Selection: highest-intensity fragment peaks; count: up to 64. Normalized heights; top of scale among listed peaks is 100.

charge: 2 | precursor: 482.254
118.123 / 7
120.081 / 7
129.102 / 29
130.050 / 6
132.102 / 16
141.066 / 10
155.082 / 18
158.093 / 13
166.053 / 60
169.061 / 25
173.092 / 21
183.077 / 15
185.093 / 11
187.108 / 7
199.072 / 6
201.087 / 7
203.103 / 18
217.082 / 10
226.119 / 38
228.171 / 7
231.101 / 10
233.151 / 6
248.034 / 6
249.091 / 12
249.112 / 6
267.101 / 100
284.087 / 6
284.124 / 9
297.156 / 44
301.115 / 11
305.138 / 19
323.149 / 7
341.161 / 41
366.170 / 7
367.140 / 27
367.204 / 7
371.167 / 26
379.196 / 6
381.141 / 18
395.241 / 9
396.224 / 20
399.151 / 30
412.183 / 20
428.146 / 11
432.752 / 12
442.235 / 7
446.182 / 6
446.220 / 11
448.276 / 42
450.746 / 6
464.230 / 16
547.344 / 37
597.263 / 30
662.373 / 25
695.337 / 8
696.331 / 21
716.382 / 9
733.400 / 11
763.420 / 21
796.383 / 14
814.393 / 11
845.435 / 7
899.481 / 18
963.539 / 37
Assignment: EATDVKSTL
Certainty: confident
Molecular formula: C40H70N10O17
Calculated monoisotopic mass: 962.4920 Da
Explained intensity: 21%
Cleavages seen: 6 of 8
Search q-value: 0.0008
Protein match: Myoferlin (MYOF, Q9NZM1)
Location: 743-751
Order taken from the database: E1-A2, K6-S7
Fragment assignments: 132.102 (y1), 173.092 (a2), 183.077 (b2-18), 201.087 (b2), 233.151 (y2), 284.124 (b3-18), 399.151 (b4-18), 448.276 (y4), 547.344 (y5), 662.373 (y6), 763.420 (y7), 814.393 (b8-18)

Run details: Taxonomy: Homo sapiens. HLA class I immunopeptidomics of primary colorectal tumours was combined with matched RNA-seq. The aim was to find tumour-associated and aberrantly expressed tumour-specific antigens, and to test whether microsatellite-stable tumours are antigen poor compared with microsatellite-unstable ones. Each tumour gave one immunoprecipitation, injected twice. The spectra come from peptides that were not subjected to protease digestion. The instrument in this experiment was Orbitrap Ascend.